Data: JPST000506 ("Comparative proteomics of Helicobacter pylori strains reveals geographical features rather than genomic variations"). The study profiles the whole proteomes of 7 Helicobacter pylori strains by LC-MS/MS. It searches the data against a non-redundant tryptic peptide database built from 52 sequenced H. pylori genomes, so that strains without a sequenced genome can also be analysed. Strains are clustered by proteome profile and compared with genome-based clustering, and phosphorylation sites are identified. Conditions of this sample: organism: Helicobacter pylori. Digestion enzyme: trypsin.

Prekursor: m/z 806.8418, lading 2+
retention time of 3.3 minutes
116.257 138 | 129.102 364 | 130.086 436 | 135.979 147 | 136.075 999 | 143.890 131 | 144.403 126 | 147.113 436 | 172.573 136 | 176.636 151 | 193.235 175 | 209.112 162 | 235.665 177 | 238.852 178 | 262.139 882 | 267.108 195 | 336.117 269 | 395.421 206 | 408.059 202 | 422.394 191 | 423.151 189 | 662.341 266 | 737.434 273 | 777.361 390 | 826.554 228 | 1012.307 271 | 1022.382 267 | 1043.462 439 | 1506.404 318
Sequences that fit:
- DGYSFHEDAESLDK (99%)
Modified residues: none
Formula: C69H97N17O28
Calculated mass: 1611.6689 Da
Precursor error: +0.1 ppm
Share of listed intensity explained: 58%
Backbone bonds with an ion: 7 of 13
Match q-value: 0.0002
Organism: Helicobacter pylori
Measured neutral mass: 1611.669 Da
Fragment annotation:
116.257 138 "?" | 129.102 364 "y_1-H2O" | 130.086 436 "y_1-NH3" | 135.979 147 "?" | 136.075 999 "immonium Y" | 143.890 131 "?" | 144.403 126 "?" | 147.113 436 "y_1" | 172.573 136 "?" | 176.636 151 "?" | 193.235 175 "?" | 209.112 162 "?" | 235.665 177 "?" | 238.852 178 "?" | 262.139 882 "y_2" | 267.108 195 "HE internal" | 336.117 269 "b_3" | 395.421 206 "?" | 408.059 202 "?" | 422.394 191 "?" | 423.151 189 "b_4" | 662.341 266 "?" | 737.434 273 "?" | 777.361 390 "y_7" | 826.554 228 "?" | 1012.307 271 "?" | 1022.382 267 "b_9" | 1043.462 439 "y_9" | 1506.404 318 "?"